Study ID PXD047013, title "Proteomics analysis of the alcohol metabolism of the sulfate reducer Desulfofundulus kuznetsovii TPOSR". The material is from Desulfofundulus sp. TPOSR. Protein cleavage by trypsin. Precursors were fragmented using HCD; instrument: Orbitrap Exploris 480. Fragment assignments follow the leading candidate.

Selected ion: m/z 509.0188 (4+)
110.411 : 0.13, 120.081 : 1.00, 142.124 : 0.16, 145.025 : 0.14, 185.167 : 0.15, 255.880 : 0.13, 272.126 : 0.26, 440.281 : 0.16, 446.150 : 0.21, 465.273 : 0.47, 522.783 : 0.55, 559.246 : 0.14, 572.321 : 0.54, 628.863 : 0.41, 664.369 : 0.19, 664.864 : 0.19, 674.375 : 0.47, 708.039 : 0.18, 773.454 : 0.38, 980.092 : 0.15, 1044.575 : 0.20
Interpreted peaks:
120.081 immonium F
272.126 internal VDG
440.281 y3
446.150 b5
465.273 y8++
522.783 y9++
559.246 b6
572.321 y10++
628.863 y11++
664.369 y12++
674.375 y5
773.454 y6
1044.575 y9
Peptide candidates:
  GGDDTLFALVDGVVSFHRK, 0.99
PTMs: none
Calculated monoisotopic mass: 2032.0378 Da
Precursor mass error: +4.1 ppm
Matched intensity: 80%
Bonds covered: 10 of 18
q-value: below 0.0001
Observed mass: 2032.046 Da